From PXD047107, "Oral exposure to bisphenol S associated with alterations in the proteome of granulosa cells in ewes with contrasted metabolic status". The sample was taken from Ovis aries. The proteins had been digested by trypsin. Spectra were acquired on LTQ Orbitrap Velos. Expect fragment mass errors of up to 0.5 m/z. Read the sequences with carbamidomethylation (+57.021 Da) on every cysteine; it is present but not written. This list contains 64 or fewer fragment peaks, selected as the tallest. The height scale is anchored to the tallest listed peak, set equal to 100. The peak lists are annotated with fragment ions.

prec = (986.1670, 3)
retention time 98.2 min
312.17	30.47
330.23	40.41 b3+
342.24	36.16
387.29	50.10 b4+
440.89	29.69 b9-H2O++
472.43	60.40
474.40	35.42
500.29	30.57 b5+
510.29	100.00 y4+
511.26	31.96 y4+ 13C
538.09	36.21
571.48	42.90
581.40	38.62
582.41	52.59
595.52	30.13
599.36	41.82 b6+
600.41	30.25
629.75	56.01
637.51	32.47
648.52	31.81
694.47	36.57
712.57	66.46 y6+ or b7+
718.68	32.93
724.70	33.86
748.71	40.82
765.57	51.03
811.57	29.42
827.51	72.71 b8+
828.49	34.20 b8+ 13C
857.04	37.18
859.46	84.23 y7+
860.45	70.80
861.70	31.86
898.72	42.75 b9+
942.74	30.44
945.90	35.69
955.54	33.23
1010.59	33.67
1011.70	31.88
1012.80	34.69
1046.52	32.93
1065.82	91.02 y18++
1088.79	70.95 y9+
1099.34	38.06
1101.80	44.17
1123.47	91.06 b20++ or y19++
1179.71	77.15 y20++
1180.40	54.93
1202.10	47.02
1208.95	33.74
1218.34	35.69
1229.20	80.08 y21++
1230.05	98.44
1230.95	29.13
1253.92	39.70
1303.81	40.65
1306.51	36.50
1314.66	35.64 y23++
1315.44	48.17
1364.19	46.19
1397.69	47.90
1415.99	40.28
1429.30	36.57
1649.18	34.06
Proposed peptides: {"TPMGIVLDALEQQEETITKFSDYISK": "99%"}
Monoisotopic mass: 2955.4787 Da
Matched intensity: 37%
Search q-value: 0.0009